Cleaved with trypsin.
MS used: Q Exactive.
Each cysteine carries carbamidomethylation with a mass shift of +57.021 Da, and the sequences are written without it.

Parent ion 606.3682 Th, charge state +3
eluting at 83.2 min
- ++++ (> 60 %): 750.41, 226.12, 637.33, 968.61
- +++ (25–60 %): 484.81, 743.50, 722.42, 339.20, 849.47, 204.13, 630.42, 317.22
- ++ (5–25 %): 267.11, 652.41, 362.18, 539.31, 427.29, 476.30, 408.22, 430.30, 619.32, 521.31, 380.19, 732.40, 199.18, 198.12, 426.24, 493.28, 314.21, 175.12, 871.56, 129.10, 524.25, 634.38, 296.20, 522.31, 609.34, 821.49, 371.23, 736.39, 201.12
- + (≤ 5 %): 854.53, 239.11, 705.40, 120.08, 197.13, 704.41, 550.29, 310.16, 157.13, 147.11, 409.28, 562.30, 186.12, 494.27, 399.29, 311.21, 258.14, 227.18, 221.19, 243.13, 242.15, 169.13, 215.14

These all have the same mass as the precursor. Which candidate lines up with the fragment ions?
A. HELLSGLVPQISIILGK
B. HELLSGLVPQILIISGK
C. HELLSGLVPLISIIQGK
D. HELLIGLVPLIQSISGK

Candidate A, HELLSGLVPQISIILGK.

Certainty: 99%
Peak assignments:
129.10,y1-H2O
147.11,y1
169.13,VP-CO internal
186.12,y2-H2O
197.13,VP internal
198.12,PQ-CO internal
199.18,LL-CO internal
201.12,LS internal
204.13,y2
215.14,EL-CO internal
226.12,PQ internal
227.18,LL internal
239.11,a2
242.15,QI internal
243.13,EL internal
258.14,LSG internal
267.11,b2
296.20,LLS-H2O internal
310.16,b6-H2O²⁺
314.21,LLS internal
317.22,y3
339.20,PQI internal
362.18,b3-H2O
371.23,LLSG internal
380.19,b3
426.24,PQIS internal
427.29,ISII internal
430.30,y4
476.30,y9-NH3²⁺
484.81,y9²⁺
493.28,b4
494.27,b4 iso1
539.31,PQISI internal
562.30,b5-H2O
609.34,a6
619.32,b6-H2O
630.42,y6
637.33,b6
652.41,PQISII internal
722.42,a7
732.40,b7-H2O
743.50,y7
750.41,b7
821.49,a8
849.47,b8
854.53,y8-NH3
871.56,y8
968.61,y9